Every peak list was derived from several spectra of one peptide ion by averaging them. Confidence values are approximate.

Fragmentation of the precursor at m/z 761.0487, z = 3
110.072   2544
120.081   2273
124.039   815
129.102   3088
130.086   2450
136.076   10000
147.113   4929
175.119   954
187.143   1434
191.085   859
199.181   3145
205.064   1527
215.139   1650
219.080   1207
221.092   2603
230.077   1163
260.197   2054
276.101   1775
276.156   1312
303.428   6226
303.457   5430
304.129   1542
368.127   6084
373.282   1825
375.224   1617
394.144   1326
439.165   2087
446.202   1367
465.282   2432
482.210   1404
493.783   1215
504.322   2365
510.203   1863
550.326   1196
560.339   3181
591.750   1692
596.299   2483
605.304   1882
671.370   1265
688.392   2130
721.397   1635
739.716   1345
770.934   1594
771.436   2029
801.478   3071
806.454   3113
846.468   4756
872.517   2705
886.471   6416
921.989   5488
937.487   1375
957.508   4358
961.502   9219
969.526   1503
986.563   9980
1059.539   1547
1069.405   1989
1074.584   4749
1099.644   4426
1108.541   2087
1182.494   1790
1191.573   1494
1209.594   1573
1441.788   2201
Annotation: y1 +K (147.113); y2 +E (276.156); y3 +V (375.224); y5 +GK (560.339); y6 +Q (688.392); y7 +L (801.478); y8 +A (872.517); y9 +N (986.563); y9²⁺ (493.783); y10 +I (1099.644); y10²⁺ (550.326); y13 +DNL (1441.788); y13²⁺ (721.397); y14²⁺ +V (770.934); y15²⁺ +A (806.454); y16²⁺ +C(+57.02) (886.471); y17²⁺ +A (921.989); y18²⁺ +A (957.508); y20²⁺ +GM(+15.99) (1059.539); b2 +YG (221.092); b3 +M(+15.99) (368.127); b4 +A (439.165); b5 +A (510.203); b10 (1069.405); b11 +L (1182.494); y1-H2O (129.102); y1-NH3 (130.086); y6-NH3 (671.370); y9-NH3 (969.526); b3-CH4SO (304.129); b5-CH4SO (446.202); a5 (482.210); parent-CH4SO³⁺ (739.716); internal-M(+15.99)A-CO (191.085); internal-GM(+15.99) (205.064); internal-M(+15.99)A (219.080); internal-DN (230.077); internal-GM(+15.99)A (276.101); Y immonium (136.076); y14²⁺+i (771.436)
Best hit: YGM(+15.99)AAC(+57.02)AVDNLINALQGKVEK
Probability: 99%
Mods: oxidation on M3 and carbamidomethylation on C6
Formula: C97H161N27O32S2
Theoretical neutral mass: 2280.1242 Da
Matched intensity: 63%
Cleavages seen: 18 of 20
Stretches of unproven order: D9-N10, G17-K18

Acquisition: Material from Escherichia coli was analysed. The experiment used HCD for fragmentation.